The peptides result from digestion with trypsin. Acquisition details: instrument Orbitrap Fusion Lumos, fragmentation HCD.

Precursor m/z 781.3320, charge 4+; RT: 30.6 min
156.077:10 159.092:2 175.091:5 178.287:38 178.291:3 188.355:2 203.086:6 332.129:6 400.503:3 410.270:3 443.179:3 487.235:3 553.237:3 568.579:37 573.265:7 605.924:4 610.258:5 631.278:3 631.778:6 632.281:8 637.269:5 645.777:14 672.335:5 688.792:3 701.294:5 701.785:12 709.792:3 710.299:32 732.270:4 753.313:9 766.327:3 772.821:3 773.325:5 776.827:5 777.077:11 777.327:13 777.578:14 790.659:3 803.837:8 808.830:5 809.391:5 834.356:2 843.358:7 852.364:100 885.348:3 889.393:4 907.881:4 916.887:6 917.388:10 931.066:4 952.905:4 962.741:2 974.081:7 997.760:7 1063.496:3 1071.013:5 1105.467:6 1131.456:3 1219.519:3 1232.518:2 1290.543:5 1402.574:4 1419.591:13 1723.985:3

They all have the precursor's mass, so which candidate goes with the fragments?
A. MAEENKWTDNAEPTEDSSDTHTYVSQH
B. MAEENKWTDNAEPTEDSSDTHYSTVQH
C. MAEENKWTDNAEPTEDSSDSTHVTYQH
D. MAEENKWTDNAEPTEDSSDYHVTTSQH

D fits best. Matching the b and y ions to the spectrum gives 22 for A, 22 for B, 22 for C and 25 for D.

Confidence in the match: 99%
Explained peaks: 156.077 is y1+, 573.265 is y5+, 672.335 is y6+, 809.391 is y7+, 631.278 is y11++, 688.792 is y12++, 753.313 is y13++, 803.837 is y14++, 852.364 is y15++, 568.579 is y15+++, 916.887 is y16++, 931.066 is y24+++, 974.081 is y25+++, 997.760 is y26+++, 203.086 is b2+, 332.129 is b3+, 889.393 is b7+, 1105.467 is b9+, 553.237 is b9++, 1219.519 is b10+, 610.258 is b10++, 1290.543 is b11+, 645.777 is b11++, 1419.591 is b12+, 710.299 is b12++, 843.358 is y15-H2O++, 907.881 is y16-H2O++, 637.269 is b11-NH3++, 1402.574 is b12-NH3+, 701.294 is b12-H2O++, 701.785 is b12-NH3++, 175.091 is a2+, 776.827 is p-H2O++++, 777.077 is p-NH3++++, 443.179 is int PTED, 159.092 is imm. W, 777.327 is p-NH3++++ isotope, 777.578 is p-NH3++++ 2nd isotope, 917.388 is y16++ isotope